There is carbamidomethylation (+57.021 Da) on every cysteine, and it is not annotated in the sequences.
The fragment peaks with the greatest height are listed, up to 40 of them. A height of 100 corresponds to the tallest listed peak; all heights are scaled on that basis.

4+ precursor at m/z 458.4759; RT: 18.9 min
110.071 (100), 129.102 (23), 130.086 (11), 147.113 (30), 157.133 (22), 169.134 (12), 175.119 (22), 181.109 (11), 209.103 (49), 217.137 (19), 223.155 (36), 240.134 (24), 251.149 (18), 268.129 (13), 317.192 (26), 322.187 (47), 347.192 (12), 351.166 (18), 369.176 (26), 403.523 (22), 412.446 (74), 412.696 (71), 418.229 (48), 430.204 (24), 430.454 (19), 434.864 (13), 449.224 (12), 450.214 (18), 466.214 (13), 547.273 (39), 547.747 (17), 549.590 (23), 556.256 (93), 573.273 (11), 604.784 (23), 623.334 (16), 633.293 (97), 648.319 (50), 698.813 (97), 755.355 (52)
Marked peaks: imm(H) (110.071), a2 (157.133), y1 (175.119), AH-CO internal (181.109), AH internal (209.103), HI-CO internal (223.155), HI internal (251.149), y3 (317.192), b3 (322.187), y10^3 (403.523), y14^4 (412.446), y14^4 M+1 (412.696), y15^4 (430.204), y15^4 M+1 (430.454), y7^2 (450.214), y12^3 (466.214), y9-NH3^2 (547.747), y14^3 (549.590), y9^2 (556.256), y15^3 (573.273), y10^2 (604.784), b6 (623.334), y11^2 (633.293), y12^2 (698.813), y13^2 (755.355)
Putative IDs: {"IAHIMGPPDRCEHAAR": "99%"}
Cleavages seen: 10 of 15; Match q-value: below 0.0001; Neutral mass: 1829.874 Da

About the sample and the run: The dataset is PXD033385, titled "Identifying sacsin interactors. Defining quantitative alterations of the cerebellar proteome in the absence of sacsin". Organisms in this study: Homo sapiens and Mus musculus. Conditions of this sample: strain: C57BL/6; material: cerebellum; genotype: wild type; extract: whole tissue lysate (8 M urea); method: Orbitrap Exploris 480. The proteins were cleaved with trypsin. Note that fragmentation was by HCD.